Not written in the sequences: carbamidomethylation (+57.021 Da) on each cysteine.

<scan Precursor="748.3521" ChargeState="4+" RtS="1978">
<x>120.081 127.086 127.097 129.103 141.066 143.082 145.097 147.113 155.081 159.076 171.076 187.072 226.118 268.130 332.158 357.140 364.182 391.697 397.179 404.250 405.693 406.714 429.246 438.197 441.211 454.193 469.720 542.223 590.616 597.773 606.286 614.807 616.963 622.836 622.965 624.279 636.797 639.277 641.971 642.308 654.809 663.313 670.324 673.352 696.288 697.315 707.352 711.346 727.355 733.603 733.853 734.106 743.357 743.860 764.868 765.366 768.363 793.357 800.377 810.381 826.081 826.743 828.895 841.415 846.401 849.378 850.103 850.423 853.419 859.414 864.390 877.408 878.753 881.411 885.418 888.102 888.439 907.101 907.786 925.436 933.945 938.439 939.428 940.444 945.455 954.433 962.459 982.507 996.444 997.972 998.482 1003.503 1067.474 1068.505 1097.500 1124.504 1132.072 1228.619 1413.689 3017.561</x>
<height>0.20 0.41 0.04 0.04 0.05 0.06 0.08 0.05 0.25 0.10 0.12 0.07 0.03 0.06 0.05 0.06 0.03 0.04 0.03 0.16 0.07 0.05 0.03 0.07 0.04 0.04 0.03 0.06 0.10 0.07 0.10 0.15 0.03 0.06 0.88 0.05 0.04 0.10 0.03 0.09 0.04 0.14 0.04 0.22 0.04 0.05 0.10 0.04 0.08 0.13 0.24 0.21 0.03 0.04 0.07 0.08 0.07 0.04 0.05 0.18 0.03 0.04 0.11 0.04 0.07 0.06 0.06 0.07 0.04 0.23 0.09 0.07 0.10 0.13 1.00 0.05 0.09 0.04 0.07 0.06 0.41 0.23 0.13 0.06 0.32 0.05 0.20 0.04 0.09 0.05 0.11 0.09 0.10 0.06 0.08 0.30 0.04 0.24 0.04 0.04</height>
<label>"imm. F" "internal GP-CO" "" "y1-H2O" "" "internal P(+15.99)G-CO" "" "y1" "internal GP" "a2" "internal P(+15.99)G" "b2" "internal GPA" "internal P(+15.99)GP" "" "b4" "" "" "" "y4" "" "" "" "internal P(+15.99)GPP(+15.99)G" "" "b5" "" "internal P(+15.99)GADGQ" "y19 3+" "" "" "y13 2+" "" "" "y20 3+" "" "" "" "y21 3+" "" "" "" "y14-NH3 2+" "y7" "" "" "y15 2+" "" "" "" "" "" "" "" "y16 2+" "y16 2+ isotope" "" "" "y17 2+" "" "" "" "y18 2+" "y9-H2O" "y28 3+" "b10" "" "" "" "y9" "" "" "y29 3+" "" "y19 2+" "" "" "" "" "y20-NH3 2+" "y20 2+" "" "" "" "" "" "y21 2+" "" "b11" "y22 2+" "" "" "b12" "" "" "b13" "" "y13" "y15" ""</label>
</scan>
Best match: GEP(+15.99)GPP(+15.99)GPAGFAGPP(+15.99)GADGQP(+15.99)GAKGEPGDTGVK
Estimated confidence: 70%

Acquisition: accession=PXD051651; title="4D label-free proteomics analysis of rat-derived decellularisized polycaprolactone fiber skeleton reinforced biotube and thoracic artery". This one is from Rattus norvegicus. The proteins had been digested by trypsin. Tandem mass spectra were obtained on Orbitrap Fusion by means of HCD fragmentation.